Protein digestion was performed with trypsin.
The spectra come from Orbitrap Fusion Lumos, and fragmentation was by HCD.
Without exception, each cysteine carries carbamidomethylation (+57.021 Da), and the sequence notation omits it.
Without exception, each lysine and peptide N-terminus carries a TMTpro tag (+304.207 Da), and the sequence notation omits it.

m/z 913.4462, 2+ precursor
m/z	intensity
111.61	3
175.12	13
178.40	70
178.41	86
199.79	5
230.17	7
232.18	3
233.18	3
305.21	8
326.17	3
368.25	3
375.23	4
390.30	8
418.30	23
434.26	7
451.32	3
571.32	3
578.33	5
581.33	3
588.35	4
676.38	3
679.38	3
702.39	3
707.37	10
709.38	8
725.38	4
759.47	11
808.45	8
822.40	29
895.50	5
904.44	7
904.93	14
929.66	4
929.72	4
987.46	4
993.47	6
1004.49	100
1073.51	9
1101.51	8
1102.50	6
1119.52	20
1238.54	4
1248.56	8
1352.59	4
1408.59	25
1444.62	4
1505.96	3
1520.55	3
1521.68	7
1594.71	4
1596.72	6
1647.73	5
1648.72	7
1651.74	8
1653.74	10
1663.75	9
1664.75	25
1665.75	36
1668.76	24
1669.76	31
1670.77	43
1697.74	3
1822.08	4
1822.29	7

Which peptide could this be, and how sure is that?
{"LCEN(+0.98)GNMNNVVTR": "high, 99%"}

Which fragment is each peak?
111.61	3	unassigned
175.12	13	y(1)
178.40	70	unassigned
178.41	86	unassigned
199.79	5	unassigned
230.17	7	unassigned
232.18	3	unassigned
233.18	3	unassigned
305.21	8	intact tag
326.17	3	unassigned
368.25	3	unassigned
375.23	4	y(3)
390.30	8	a(1)
418.30	23	b(1)
434.26	7	unassigned
451.32	3	unassigned
571.32	3	y(5)-NH3
578.33	5	b(2)
581.33	3	unassigned
588.35	4	y(5)
676.38	3	unassigned
679.38	3	a(3)
702.39	3	y(6)
707.37	10	b(3)
709.38	8	unassigned
725.38	4	unassigned
759.47	11	unassigned
808.45	8	unassigned
822.40	29	b(4)
895.50	5	unassigned
904.44	7	precursor-H2O++
904.93	14	precursor-NH3++
929.66	4	unassigned
929.72	4	unassigned
987.46	4	y(9)-NH3
993.47	6	b(6)
1004.49	100	y(9)
1073.51	9	unassigned
1101.51	8	y(10)-H2O
1102.50	6	y(10)-NH3
1119.52	20	y(10)
1238.54	4	b(8)
1248.56	8	y(11)
1352.59	4	b(9)
1408.59	25	y(12)
1444.62	4	unassigned
1505.96	3	unassigned
1520.55	3	unassigned
1521.68	7	unassigned
1594.71	4	unassigned
1596.72	6	unassigned
1647.73	5	unassigned
1648.72	7	unassigned
1651.74	8	unassigned
1653.74	10	unassigned
1663.75	9	unassigned
1664.75	25	unassigned
1665.75	36	unassigned
1668.76	24	unassigned
1669.76	31	unassigned
1670.77	43	unassigned
1697.74	3	unassigned
1822.08	4	unassigned
1822.29	7	unassigned

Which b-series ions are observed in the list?
b1, b2, b3, b4, b6, b8 and b9.

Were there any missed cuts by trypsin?
Missed cleavages: none.